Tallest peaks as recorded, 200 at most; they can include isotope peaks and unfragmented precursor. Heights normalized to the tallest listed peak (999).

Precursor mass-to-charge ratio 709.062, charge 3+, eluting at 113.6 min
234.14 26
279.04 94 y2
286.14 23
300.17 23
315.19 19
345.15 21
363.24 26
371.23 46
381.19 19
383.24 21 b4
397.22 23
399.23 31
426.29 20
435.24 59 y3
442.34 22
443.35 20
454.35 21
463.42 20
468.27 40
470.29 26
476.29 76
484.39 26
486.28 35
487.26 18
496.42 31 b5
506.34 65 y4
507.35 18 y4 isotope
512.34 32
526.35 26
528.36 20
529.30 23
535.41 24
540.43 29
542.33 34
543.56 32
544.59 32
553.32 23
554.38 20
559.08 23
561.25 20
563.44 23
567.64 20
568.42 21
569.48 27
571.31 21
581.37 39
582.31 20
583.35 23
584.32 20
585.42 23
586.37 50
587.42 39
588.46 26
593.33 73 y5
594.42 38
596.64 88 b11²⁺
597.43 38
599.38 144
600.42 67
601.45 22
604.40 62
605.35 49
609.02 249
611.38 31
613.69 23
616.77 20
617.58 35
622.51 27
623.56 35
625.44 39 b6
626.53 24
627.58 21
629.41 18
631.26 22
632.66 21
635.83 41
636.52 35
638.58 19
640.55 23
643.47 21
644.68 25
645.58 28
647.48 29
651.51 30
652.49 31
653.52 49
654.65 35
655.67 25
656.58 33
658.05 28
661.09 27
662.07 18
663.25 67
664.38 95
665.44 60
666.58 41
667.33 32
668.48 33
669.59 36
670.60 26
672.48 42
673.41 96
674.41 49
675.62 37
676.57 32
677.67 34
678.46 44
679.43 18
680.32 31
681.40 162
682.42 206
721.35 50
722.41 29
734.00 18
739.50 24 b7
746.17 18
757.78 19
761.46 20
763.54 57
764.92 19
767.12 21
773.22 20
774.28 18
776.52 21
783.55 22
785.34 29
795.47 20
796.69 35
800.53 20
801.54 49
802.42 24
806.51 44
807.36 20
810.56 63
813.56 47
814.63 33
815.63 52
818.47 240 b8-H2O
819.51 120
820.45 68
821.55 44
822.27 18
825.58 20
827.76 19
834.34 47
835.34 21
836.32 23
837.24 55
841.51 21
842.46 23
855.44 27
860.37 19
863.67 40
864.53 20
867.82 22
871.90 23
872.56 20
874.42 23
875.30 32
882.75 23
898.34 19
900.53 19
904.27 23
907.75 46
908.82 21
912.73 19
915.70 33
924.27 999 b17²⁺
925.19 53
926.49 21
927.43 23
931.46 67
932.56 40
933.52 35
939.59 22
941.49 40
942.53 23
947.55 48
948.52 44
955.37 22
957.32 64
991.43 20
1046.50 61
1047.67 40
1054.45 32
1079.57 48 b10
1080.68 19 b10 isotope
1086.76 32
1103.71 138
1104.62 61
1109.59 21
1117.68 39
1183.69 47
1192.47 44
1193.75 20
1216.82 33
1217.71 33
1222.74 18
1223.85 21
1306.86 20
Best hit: VIVAIENPQDIIVQSARPY (99%)
Modified residues: none; Elemental formula: C96H157N25O29; Matched intensity: 21%; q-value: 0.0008; Peptide ends: one end was not made by the enzyme; Residues the ladder does not order: V1-A4, P8-D10, I12-Q14, P18-Y19

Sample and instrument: The sample was obtained from Arabidopsis thaliana. Sample details: strain: Col-0; material: whole seedlings; genotype: wild type; treatment: GFP-Trap pull-down; time: 2 weeks; medium: half-strength MS agar; extract: GFP-Trap co-immunoprecipitate, in-gel trypsin digest. Peptides were generated by digestion with trypsin. Mass spectrometer: LTQ Orbitrap Velos. Fragmentation method: CID. Low-resolution MS/MS; allow 0.5 m/z on fragment masses.